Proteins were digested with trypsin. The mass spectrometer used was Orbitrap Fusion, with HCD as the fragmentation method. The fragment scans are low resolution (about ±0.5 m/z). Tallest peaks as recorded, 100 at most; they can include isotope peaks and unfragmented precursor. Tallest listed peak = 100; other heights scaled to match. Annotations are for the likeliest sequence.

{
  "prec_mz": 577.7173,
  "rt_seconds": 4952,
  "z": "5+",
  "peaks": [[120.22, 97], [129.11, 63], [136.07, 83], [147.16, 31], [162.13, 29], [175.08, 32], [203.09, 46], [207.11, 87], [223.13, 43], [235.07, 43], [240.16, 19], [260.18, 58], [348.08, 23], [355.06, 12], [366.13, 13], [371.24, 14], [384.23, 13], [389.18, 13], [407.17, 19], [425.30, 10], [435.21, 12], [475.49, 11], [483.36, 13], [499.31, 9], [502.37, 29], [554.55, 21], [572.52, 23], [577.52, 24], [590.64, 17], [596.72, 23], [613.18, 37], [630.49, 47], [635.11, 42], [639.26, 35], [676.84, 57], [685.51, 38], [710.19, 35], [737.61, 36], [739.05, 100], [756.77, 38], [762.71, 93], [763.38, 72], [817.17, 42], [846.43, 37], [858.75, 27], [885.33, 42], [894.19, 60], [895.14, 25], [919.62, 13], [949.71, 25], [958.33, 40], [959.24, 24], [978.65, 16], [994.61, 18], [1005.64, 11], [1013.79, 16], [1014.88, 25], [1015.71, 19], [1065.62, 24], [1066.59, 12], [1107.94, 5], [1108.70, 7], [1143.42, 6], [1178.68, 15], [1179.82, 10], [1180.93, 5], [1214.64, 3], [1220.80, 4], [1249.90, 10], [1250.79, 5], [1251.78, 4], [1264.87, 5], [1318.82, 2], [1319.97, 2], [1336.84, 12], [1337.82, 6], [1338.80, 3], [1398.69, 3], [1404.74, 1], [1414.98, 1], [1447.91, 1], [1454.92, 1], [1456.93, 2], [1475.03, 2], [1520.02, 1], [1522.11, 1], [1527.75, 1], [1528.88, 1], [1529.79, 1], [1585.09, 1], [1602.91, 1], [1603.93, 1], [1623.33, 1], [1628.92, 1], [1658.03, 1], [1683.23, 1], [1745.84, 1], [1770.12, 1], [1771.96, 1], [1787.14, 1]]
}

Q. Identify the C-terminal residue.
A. It is lysine (K).

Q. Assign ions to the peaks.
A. y20+++ = 739.05; immonium F = 120.22; y21+++ = 762.71; a2 = 207.11; immonium Y = 136.07; y1-H2O = 129.11; y16++ = 894.19; y2 = 260.18; y18+++ = 676.84; y5 = 630.49; b2 = 235.07; y22+++ = 817.17; y17++ = 958.33; y13++ = 737.61; y19+++ = 710.19; y17+++ = 639.26; y1 = 147.16; y4 = 502.37; y15++ = 858.75; y18++ = 1014.88; y9 = 1065.62; y16+++ = 596.72; y8 = 994.61; y10 = 1178.68; y3-H2O = 371.24; y6++ = 384.23; y3 = 389.18; y12 = 1336.84; y9 isotope = 1066.59; y18-H2O++ = 1005.64; y10 isotope = 1179.82; y11 = 1249.90; y21++ = 1143.42; y12 isotope = 1337.82; y20++ = 1107.94; y11 isotope = 1250.79; y13-NH3 = 1456.93; y14 = 1602.91; y14 isotope = 1603.93

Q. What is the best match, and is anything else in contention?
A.
* FSDSYASVIKALEHSALAINHKLEIK - 0.99

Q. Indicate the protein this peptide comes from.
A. CTP synthase 1 (CTPS1, P17812), residues 310 to 335.

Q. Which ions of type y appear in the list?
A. y1, y2, y3, y4, y5, y6, y8, y9, y10, y11, y12, y13, y14, y15, y16, y17, y18, y19, y20, y21 and y22.

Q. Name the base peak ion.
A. The ion at m/z 739.05 is y20+++, corresponding to the last 20 residues (SVIKALEHSALAINHKLEIK), charge 3+.

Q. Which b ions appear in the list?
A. b2.